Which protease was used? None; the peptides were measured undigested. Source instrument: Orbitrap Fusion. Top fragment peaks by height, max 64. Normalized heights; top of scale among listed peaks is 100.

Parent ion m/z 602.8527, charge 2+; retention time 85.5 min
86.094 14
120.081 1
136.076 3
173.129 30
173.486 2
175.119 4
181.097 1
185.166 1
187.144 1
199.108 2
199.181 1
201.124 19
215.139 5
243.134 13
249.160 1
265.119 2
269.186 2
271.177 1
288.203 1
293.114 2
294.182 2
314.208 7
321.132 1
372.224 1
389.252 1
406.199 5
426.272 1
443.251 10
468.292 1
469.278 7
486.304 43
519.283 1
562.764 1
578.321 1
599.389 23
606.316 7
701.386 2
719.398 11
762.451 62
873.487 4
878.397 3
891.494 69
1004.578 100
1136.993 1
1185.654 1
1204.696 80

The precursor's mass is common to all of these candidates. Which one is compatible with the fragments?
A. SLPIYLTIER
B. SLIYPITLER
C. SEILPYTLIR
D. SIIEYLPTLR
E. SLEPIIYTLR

(D)

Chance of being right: 0.99
Peak identities:
- 86.094: immonium L/I
- 136.076: immonium Y
- 173.129: a(2)
- 175.119: y(1)
- 181.097: internal-PT-H2O
- 187.144: internal-TL-CO
- 199.108: internal-PT
- 201.124: b(2)
- 215.139: internal-TL
- 243.134: internal-IE
- 265.119: internal-EY-CO
- 271.177: y(2)-NH3
- 288.203: y(2)
- 293.114: internal-EY
- 314.208: b(3)
- 372.224: y(3)-NH3
- 389.252: y(3)
- 406.199: internal-IEY
- 443.251: b(4)
- 468.292: y(4)-H2O
- 469.278: y(4)-NH3
- 486.304: y(4)
- 519.283: internal-IIEY
- 578.321: a(5)
- 599.389: y(5)
- 606.316: b(5)
- 701.386: b(6)-H2O
- 719.398: b(6)
- 762.451: y(6)
- 873.487: y(7)-H2O
- 891.494: y(7)
- 1004.578: y(8)
- 1204.696: precursor